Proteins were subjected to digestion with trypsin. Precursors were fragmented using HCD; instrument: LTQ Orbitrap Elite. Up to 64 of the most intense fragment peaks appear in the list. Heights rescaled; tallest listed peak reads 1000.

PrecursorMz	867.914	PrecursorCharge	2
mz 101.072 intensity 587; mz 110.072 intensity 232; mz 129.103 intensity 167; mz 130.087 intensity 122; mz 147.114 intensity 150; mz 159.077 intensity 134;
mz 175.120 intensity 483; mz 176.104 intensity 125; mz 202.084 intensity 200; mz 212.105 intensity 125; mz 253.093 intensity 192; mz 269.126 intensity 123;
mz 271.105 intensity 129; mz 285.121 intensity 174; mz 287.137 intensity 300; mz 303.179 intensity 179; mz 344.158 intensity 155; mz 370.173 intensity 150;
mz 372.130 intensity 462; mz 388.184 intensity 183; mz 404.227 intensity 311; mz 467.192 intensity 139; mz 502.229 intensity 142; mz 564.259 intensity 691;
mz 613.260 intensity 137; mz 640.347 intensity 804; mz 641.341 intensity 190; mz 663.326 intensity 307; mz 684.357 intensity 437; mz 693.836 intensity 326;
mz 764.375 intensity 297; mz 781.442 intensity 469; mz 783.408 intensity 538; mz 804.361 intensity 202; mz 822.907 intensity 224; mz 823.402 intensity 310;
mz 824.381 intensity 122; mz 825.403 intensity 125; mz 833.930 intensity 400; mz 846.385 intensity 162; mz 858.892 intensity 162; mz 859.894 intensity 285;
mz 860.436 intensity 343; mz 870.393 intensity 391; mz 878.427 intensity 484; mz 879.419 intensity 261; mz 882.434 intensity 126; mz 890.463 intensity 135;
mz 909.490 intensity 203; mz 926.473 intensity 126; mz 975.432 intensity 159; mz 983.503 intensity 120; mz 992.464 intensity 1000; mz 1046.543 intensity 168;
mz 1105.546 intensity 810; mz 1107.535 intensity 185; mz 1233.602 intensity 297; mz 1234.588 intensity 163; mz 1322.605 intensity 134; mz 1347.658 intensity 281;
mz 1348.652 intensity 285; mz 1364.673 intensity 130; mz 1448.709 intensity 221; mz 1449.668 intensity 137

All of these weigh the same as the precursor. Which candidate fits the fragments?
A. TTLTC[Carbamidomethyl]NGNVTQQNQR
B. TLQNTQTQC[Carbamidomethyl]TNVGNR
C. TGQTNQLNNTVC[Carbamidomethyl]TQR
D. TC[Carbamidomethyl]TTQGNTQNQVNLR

Final answer: C, TGQTNQLNNTVC[Carbamidomethyl]TQR.

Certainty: high
Peak assignments: 101.072 is immonium Q, 159.077 is b2, 175.120 is y1, 269.126 is b3-H2O, 287.137 is b3, 303.179 is y2, 344.158 is QTN internal, 370.173 is b4-H2O, 388.184 is b4, 404.227 is y3, 502.229 is b5, 564.259 is y4, 613.260 is b6-NH3, 663.326 is y5, 764.375 is y6, 878.427 is y7, 975.432 is y8-NH3, 992.464 is y8, 1105.546 is y9, 1233.602 is y10, 1347.658 is y11, 1348.652 is y11 isotope, 1448.709 is y12